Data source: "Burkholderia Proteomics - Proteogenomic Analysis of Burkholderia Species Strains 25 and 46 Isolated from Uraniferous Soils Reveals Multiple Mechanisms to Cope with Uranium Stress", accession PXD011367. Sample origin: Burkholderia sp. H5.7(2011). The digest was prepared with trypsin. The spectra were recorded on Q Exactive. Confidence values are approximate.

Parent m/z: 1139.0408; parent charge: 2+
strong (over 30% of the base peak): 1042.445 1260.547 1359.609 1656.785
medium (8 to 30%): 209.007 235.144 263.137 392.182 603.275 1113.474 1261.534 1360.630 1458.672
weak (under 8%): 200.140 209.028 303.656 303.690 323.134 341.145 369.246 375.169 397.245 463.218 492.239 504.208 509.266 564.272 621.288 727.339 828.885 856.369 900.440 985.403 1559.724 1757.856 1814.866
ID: YIDAGTPTVVFAGEEYGTGSSR, firm
Mods: none
Chemical formula: C100H149N25O36
Calculated mass: 2276.0597 Da
Explained intensity: 73%
Protein match: Aconitate hydratase (acnA, A0A117XV76)
Protein positions: 769-790
Precursor neutral mass: 2276.067 Da
Assignments: 1656.785 y16+ | 1260.547 y12+ | 1359.609 y13+ | 1042.445 y10+ | 1113.474 y11+ | 1458.672 y14+ | 603.275 b6-H2O+ | 392.182 b3+ | 621.288 b6+ | 1814.866 y18+ | 727.339 y7+ | 564.272 y6+ | 856.369 y8+ | 1559.724 y15+ | 463.218 b4+ | 828.885 y16++ | 900.440 b9-H2O+ | 397.245 int(PTVV) | 985.403 y9+ | 1757.856 y17+